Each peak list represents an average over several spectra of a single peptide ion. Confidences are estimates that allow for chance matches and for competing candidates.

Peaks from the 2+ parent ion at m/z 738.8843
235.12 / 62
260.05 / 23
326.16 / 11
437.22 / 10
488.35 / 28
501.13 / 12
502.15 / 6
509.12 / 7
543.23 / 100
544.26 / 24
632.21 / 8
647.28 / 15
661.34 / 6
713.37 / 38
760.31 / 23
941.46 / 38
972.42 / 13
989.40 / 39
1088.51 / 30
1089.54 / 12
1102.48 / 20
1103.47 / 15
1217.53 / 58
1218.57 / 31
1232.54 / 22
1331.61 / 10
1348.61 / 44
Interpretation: KMEEELTQLEVK
Confidence: high, 99%
Lower-ranked matches: none found
Bonds covered: 7 of 11
Order not fixed by the main ion series: T7-Q8, E10-K12
Labelled peaks: {"260.05": "b2", "488.35": "y4", "501.13": "b4-NH3", "647.28": "b5", "760.31": "b6", "972.42": "b8-NH3", "989.40": "b8", "1088.51": "y9", "1089.54": "y9 M+1", "1102.48": "b9", "1103.47": "b9 M+1", "1217.53": "y10", "1218.57": "y10 M+1", "1331.61": "y11-NH3", "1348.61": "y11"}

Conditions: Organism of origin: Zea mays. The peptide ions were fragmented by HCD. MS2 resolution: low (0.5 m/z tolerance).